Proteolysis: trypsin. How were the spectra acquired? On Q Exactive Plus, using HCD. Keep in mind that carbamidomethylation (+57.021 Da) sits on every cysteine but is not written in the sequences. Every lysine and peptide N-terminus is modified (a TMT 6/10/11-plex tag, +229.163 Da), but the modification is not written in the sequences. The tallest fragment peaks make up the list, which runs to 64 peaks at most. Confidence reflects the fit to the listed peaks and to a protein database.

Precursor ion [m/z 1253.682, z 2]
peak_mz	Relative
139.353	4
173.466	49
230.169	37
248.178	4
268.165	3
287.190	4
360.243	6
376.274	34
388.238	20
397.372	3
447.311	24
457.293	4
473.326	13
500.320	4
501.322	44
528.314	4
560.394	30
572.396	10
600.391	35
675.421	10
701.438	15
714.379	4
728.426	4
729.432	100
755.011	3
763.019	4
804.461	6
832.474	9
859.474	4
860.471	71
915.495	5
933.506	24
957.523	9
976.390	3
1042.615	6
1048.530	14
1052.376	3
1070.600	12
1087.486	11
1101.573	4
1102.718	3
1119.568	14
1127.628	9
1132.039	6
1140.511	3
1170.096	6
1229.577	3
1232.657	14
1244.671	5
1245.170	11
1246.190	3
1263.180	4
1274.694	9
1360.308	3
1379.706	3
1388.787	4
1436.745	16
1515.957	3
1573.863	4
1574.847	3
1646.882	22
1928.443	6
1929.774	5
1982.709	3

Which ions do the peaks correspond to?
376.274: y1 +K; 447.311: y2 +A; 560.394: y3 +I; 675.421: y4 +D; 804.461: y5 +E; 933.506: y6 +E; 1048.530: y7 +D; 1119.568: y8 +A; 1232.657: y9 +L; 1436.745: y11 +GF; 1646.882: y13 +PL; 287.190: b1 +G; 388.238: b2 +T; 501.322: b3 +L; 600.391: b4 +V; 729.432: b5 +E; 860.471: b6 +M; 957.523: b7 +P; 1070.600: b8 +L; 1127.628: b9 +G; 1274.694: b10 +F; 915.495: y6-H2O; 360.243: a2; 473.326: a3; 572.396: a4; 701.438: a5; 832.474: a6; 1042.615: a8; 1244.671: p-H2O^2; 1245.170: p-NH3^2; 268.165: PLG internal; 528.314: PLGFL internal; 230.169: whole tag

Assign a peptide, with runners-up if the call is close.
GTLVEMPLGFLADEEDIAK (almost certain)

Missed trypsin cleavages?
No missed cleavages.

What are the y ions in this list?
y1, y2, y3, y4, y5, y6, y7, y8, y9, y11 and y13.

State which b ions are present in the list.
b1, b2, b3, b4, b5, b6, b7, b8, b9 and b10.

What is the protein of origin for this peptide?
Phospholipase (CTHT_0038480, G0S8L2, Chaetomium thermophilum), residues 830 to 848.